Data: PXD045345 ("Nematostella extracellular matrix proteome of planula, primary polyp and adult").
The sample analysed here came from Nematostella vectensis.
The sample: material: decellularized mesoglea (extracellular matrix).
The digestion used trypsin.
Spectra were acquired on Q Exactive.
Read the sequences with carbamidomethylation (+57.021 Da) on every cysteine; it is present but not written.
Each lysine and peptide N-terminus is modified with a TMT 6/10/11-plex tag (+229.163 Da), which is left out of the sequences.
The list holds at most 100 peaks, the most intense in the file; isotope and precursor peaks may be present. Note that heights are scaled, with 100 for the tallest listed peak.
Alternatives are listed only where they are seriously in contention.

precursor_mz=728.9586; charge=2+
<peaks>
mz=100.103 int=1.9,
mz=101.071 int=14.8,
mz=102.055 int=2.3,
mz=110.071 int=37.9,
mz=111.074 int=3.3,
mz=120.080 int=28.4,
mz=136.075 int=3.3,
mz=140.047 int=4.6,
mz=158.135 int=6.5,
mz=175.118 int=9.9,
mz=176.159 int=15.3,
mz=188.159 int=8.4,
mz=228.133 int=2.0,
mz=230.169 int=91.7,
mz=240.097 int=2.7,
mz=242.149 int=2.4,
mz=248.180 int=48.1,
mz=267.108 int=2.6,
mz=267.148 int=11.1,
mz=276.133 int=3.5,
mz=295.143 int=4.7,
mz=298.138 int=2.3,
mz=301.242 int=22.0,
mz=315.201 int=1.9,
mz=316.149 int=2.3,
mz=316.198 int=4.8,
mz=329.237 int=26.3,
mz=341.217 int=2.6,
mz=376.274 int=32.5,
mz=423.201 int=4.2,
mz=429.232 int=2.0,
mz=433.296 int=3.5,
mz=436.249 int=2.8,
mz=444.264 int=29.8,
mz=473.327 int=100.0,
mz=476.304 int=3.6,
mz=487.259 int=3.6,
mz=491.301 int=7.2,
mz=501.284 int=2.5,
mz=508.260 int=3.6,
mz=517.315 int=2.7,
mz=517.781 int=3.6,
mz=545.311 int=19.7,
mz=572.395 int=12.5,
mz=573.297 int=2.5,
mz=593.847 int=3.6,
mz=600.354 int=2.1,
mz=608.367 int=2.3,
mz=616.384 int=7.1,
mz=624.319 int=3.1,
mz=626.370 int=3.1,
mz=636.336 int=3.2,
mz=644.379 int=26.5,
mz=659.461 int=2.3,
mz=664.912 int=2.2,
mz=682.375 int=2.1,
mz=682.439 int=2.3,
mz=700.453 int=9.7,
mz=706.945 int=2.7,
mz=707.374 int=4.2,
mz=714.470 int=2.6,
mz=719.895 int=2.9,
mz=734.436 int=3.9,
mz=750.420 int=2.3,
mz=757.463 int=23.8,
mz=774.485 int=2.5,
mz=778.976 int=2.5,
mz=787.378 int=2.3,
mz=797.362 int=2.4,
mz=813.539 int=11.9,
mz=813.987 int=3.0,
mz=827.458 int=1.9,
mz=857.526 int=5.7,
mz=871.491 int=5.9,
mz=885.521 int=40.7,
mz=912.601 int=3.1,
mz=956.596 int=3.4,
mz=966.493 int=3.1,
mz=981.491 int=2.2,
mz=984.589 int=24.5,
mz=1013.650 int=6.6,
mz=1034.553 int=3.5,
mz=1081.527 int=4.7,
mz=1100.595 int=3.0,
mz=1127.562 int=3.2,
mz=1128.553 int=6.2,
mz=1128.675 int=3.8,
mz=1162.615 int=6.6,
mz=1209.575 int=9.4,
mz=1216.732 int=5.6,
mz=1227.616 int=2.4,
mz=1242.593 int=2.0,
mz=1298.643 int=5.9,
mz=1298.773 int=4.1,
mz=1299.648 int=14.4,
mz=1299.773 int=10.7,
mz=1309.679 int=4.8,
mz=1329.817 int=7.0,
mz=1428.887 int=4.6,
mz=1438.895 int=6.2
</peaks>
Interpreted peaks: Imm-Q 101.071, internal-QV 228.133, tag ion 230.169, internal-IQ 242.149, internal-DTV-H2O 298.138, a1+ 301.242, internal-DTV 316.149, b1+ 329.237, internal-VIQ 341.217, y1+ 376.274, internal-DTVI 429.232, b2+ 444.264, y2+ 473.327, a3+ 517.315, b3+ 545.311, y3+ 572.395, a4+ 616.384, b4-H2O+ 626.370, b4+ 644.379, y4-H2O+ 682.439, y4+ 700.453, b5+ 757.463, y5+ 813.539, a6+ 857.526, b6+ 885.521, y6+ 912.601, a7+ 956.596, b7+ 984.589, y7+ 1013.650, y8+ 1128.675
Peptide call: VDTVIQVPK
ID confidence: 0.99
Lower-ranked matches: none close
Bond coverage: 8 of 8 | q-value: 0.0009 | Source protein: alpha-amylase (NEMVEDRAFT_v1g244710, A7SEK4) | Precursor neutral mass: 1455.903 Da